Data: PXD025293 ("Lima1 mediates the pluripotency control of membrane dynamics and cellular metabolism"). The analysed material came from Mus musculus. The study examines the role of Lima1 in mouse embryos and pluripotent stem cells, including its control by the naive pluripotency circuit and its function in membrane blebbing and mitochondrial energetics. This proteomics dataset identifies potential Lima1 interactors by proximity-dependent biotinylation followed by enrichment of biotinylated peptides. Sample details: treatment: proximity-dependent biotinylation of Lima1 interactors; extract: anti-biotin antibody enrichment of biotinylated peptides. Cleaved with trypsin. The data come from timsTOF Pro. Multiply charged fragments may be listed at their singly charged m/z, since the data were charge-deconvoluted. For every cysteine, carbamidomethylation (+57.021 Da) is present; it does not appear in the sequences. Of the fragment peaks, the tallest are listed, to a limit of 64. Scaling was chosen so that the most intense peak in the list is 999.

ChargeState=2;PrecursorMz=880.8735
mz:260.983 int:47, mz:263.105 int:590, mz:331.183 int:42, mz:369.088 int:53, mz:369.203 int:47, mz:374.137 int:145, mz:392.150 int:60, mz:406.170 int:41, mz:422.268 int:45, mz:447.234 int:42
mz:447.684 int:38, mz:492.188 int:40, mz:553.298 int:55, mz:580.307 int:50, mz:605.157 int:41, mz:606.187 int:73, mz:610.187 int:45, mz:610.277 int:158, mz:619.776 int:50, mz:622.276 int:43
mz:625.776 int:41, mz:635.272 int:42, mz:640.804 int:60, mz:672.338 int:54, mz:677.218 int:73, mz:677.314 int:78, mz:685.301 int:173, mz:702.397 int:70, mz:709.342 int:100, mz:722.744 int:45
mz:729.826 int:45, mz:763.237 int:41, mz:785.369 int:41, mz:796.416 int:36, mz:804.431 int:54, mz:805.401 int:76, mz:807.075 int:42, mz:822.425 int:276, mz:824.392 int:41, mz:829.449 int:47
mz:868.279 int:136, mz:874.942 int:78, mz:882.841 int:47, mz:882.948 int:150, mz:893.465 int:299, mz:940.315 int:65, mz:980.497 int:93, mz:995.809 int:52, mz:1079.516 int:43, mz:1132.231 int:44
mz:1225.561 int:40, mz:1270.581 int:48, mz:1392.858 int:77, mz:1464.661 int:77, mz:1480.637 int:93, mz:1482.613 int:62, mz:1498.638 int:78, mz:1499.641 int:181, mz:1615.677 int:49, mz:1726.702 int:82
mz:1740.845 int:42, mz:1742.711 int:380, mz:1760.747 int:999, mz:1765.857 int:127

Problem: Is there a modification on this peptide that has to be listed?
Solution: Affirmative: oxidation on M15.

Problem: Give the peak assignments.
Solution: y2+ +PM(+15.99) at 263.105 | y3+ +E at 392.150 | y7+ at 868.279 | b5+ at 610.277 | b6+ +V at 709.342 | b7+ +L at 822.425 | b8+ +A at 893.465 | b8++ at 447.234 | b9+ +S at 980.497 | b12++ +NCD at 685.301 | b13+ +E at 1498.638 | y3-H2O+ at 374.137 | y6-H2O+ at 763.237 | b7-NH3+ at 805.401 | b13-H2O+ at 1480.637 | prec+ at 1760.747

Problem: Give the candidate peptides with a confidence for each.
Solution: {"QAHLCVLASNCDEPM(+15.99)": "firm"}

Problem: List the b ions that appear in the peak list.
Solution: b5, b6, b7, b8, b9, b12 and b13.

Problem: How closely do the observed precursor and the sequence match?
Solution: The m/z calculates to 880.8737, so the error is -0.2 ppm.

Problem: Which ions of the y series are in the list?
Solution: y2, y3 and y7.